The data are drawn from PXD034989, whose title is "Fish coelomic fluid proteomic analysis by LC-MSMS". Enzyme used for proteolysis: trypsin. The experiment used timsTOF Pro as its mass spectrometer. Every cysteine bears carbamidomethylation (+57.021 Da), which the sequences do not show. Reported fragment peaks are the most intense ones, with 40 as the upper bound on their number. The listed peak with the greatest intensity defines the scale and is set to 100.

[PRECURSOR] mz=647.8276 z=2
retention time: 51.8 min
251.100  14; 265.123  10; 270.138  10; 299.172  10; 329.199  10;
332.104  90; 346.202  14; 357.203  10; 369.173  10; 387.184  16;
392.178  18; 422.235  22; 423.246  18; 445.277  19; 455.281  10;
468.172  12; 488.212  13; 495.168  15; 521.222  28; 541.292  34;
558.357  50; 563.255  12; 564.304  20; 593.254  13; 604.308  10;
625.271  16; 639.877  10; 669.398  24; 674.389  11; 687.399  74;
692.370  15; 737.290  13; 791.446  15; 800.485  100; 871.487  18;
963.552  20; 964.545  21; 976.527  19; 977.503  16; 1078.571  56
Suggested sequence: SEDYIEIVQAK
Match confidence: firm, 99%
Elemental formula: C57H91N13O21
Error: -3.6 ppm
Source protein: procollagen-lysine 5-dioxygenase (plod3, A0A8D0CY85)
Residues: 444-454
Measured neutral mass: 1293.641 Da
Assignments:
299.172	int. VQA
332.104	b3+
346.202	y3+
392.178	int. DYI
445.277	y4+
455.281	int. IEIV
495.168	b4+
521.222	int. EDYI
558.357	y5+
604.308	y10++
669.398	y6-H2O+
687.399	y6+
737.290	b6+
800.485	y7+
963.552	y8+
1078.571	y9+